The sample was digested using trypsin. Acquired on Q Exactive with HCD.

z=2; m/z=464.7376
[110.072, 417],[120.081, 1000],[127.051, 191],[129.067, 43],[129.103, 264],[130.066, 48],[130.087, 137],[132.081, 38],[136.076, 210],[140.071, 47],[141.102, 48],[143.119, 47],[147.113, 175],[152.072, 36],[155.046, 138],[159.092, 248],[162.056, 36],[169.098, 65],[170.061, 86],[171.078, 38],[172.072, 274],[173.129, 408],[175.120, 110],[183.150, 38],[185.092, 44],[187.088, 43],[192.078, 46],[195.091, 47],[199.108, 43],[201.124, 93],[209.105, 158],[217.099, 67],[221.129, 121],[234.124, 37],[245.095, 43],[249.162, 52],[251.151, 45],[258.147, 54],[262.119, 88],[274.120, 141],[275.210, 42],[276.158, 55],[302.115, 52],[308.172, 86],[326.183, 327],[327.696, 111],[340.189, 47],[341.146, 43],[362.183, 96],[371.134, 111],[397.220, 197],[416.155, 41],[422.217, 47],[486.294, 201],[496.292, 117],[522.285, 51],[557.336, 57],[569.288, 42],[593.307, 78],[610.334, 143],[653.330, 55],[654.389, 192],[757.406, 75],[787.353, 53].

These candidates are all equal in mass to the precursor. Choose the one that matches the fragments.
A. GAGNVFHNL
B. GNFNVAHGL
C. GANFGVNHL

B

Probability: 0.99
Assigned peaks: 120.081 (imm F), 110.072 (imm H), 326.183 (y3), 172.072 (b2), 397.220 (y4), 610.334 (y6), 155.046 (b2-NH3), 496.292 (y5), 308.172 (y3-H2O), 593.307 (y6-NH3), 757.406 (y7), 302.115 (b3-NH3), 422.217 (internal NVAH), 416.155 (b4-NH3)